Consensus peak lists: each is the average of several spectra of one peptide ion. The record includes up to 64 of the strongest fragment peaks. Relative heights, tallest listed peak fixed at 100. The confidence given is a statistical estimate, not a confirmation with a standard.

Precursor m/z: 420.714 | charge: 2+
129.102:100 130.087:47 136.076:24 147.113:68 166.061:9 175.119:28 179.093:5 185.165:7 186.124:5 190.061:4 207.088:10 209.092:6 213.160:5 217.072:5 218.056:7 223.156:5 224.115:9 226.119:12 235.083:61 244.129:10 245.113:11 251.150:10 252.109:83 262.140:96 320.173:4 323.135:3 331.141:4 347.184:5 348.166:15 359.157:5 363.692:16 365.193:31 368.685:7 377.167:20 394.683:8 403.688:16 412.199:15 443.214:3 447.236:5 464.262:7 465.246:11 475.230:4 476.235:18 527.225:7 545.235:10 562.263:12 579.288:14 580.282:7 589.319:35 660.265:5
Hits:
* NHLVDDK	0.99
Mods: none; Monoisotopic mass: 839.4137 Da; Protein: DNA-directed RNA polymerase subunit beta (rpoB, P0A8V2); Location: 1236-1242; Order not fixed by the main ion series: none
Interpreted peaks: 147.113 y1 | 262.140 y2 | 377.167 y3 | 476.235 y4 | 589.319 y5 | 363.692 y6 2+ | 252.109 b2 | 365.193 b3 | 464.262 b4 | 579.288 b5 | 129.102 y1-H2O | 130.087 y1-NH3 | 244.129 y2-H2O | 245.113 y2-NH3 | 359.157 y3-H2O | 235.083 b2-NH3 | 347.184 b3-H2O | 348.166 b3-NH3 | 447.236 b4-NH3 | 562.263 b5-NH3 | 224.115 a2 | 412.199 precursor-NH3 2+ | 185.165 internal-LV-CO | 213.160 internal-LV | 223.156 internal-HL-CO | 251.150 internal-HL | 443.214 internal-LVDD | 465.246 internal-HLVD | 580.282 b5 13C

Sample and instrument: The origin of the sample is Escherichia coli. The fragments were produced by HCD.